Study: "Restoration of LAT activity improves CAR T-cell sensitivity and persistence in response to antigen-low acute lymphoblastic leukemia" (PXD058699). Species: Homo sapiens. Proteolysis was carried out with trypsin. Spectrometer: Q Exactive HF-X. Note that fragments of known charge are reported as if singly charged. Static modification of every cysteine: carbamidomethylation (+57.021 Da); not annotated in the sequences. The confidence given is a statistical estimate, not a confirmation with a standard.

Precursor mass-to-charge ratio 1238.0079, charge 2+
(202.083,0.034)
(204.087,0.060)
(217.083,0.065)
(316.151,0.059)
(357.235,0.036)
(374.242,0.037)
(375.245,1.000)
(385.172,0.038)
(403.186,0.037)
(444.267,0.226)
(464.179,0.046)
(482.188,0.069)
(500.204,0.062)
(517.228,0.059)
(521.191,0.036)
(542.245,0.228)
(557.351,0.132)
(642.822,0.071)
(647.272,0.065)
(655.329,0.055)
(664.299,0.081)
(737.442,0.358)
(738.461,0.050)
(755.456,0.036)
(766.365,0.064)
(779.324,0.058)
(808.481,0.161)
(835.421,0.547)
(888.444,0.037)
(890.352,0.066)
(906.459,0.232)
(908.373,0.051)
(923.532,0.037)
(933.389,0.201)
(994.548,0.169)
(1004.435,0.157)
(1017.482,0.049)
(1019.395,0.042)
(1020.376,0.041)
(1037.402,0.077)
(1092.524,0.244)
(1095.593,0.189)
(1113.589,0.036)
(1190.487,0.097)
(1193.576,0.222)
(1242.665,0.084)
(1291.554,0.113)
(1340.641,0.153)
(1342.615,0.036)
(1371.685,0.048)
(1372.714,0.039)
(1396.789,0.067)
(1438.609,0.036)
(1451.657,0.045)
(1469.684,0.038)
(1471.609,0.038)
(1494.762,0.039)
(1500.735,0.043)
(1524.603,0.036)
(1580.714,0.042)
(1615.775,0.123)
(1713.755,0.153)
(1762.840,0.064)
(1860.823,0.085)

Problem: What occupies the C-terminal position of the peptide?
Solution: Arginine, R.

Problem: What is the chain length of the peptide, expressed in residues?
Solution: A total of 21 residues.

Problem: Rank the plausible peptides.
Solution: TDVSNFDEEFTGEAPT(+79.97)LS(+79.97)PPR(+6.02) - 0.99

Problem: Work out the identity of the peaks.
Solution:
mz,ion
202.083,SN internal
217.083,b2
316.151,b3
357.235,y3-H2O
375.245,y3
385.172,b4-H2O
403.186,b4
444.267,y4-H3PO4
464.179,SNFD internal
500.204,b5-NH3
517.228,b5
521.191,FDEE internal
542.245,y4
557.351,y5-H3PO4
647.272,b6-NH3
655.329,y5
664.299,b6
779.324,b7
835.421,y7-H3PO4
890.352,b8-H2O
906.459,y8-H3PO4
908.373,b8
933.389,y7
1004.435,y8
1019.395,b9-H2O
1020.376,b9-NH3
1037.402,b9
1092.524,y10-H3PO4
1190.487,y10
1193.576,y11-H3PO4
1291.554,y11
1340.641,y12-H3PO4
1438.609,y12
1469.684,y13-H3PO4
1471.609,b13
1524.603,b14-H2O
1713.755,y15-H3PO4
1860.823,y16-H3PO4

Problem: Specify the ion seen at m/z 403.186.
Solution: The m/z 403.186 peak is b4, meaning the first 4 residues (TDVS), charge 1+.